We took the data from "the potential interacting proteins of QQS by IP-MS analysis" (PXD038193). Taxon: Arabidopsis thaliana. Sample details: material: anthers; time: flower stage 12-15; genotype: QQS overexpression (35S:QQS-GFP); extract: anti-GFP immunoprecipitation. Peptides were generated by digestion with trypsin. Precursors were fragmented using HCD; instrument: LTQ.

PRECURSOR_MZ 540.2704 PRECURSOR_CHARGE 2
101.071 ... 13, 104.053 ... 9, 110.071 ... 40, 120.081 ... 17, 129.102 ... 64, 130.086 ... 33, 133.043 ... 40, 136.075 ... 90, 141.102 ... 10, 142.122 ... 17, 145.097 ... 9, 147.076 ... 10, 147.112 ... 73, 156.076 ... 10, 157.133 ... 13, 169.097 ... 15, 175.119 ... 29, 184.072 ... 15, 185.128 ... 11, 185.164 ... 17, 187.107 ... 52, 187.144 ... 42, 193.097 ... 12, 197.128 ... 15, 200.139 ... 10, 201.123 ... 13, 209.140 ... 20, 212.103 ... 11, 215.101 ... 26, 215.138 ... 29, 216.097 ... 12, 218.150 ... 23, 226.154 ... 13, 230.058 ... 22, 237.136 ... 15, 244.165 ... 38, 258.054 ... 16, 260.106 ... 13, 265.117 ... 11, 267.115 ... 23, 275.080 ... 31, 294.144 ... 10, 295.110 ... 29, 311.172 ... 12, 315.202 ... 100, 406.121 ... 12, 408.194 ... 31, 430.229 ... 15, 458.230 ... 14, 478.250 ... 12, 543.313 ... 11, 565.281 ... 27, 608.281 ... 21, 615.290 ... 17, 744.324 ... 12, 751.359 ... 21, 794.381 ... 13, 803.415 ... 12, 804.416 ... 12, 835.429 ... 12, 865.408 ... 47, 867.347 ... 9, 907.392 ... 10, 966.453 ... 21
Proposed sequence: LTNWSTTEK (99%)
Modifications: none
Chemical formula: C47H74N12O17
Monoisotopic mass: 1078.5295 Da
Explained intensity: 27%
Cleavages seen: 6 of 8
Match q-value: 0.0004
From protein: Small ribosomal subunit protein uS2c (rps2, P56797)
Residues: 105-113
Species: Arabidopsis thaliana
Neutral mass: 1078.526 Da
Termini: one end was not made by the enzyme
Peak assignments: y1 147.112, y4 478.250, y5 565.281, y6 751.359, y7 865.408, y8 966.453, b2 215.138, y1-18 129.102, y1-17 130.086, b2-18 197.128, b3-18 311.172, a2 187.144